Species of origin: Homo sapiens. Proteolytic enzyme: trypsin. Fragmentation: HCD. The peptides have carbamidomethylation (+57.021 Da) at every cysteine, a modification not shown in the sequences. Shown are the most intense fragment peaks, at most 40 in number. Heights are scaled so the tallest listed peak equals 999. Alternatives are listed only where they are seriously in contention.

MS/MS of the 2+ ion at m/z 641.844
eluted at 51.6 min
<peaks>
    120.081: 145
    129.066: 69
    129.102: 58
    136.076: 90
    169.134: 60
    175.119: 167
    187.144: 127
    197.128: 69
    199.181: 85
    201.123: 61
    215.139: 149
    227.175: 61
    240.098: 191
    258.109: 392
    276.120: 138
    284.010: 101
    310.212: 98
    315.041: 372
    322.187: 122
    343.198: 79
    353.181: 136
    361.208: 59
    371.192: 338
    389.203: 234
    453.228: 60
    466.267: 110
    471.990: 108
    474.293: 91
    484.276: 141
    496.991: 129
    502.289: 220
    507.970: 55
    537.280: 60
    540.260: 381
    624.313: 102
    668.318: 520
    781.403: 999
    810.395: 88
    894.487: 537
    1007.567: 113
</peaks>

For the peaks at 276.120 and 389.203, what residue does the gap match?
The spacing comes out at 113.083. That corresponds to leucine or isoleucine (L/I), residue mass 113.084.

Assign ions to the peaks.
120.08: imm(F), 175.12: y1, 187.14: int(TL-28), 197.13: int(TL-18), 199.18: int(LI-28), 215.14: int(TL), 227.18: int(LI), 258.11: b3-18, 276.12: b3, 322.19: y2, 361.21: a4, 371.19: b4-18, 389.20: b4, 453.23: y3, 474.29: a5, 484.28: b5-18, 502.29: b5, 540.26: y4, 668.32: y5, 781.40: y6, 894.49: y7, 1007.57: y8

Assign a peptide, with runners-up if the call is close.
{"SSTLIIQSMFR": "99%"}

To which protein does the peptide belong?
Abnormal spindle-like microcephaly-associated protein (ASPM, Q8IZT6), residues 1422 to 1432.

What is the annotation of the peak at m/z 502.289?
For m/z 502.289, the assignment is b5: the first 5 residues (SSTLI), charge 1+.